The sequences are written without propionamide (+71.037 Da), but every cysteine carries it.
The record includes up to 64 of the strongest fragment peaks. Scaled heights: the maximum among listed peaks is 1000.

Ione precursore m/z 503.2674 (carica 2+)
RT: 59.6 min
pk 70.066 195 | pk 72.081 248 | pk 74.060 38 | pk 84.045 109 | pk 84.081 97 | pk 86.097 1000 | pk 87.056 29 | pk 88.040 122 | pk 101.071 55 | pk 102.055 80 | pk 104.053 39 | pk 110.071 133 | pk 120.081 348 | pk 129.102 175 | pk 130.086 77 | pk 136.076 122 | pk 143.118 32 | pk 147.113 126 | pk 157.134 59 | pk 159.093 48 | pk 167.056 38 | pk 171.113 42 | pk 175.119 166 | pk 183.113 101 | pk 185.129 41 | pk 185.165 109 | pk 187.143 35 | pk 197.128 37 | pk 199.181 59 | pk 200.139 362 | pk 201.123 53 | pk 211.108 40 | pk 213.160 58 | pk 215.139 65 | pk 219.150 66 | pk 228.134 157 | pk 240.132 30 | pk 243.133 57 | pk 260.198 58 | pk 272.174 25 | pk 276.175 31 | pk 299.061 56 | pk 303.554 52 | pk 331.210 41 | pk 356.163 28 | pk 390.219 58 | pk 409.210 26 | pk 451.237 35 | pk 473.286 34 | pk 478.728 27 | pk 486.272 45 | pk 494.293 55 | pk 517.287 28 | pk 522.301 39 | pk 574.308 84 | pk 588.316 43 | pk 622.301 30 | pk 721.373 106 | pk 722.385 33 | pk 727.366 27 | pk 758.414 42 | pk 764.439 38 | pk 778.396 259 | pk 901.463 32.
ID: NLGFGWGVR - 99%
Modifications: none | Elemental formula: C47H68N14O11 | Explained intensity: 50% | Protein match: Cholesterol side-chain cleavage enzyme, mitochondrial (CYP11A1, P00189)
Labelled peaks:
- 86.097: L/I immonium
- 200.139: a2
- 120.081: F immonium
- 778.396: y7
- 72.081: V immonium
- 175.119: y1
- 228.134: b2
- 721.373: y6
- 574.308: y5
- 159.093: W immonium
- 171.113: internal LG
- 331.210: y3
- 211.108: b2-NH3
- 143.118: internal LG-CO
- 87.056: a1
- 517.287: y4

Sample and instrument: The specimen is from Bos taurus. Sample details: strain: German Holstein; material: kidney cortex and medulla; medium: total mixed ration, 15% crude protein. Digestion enzyme: trypsin. Instrument = Q Exactive HF.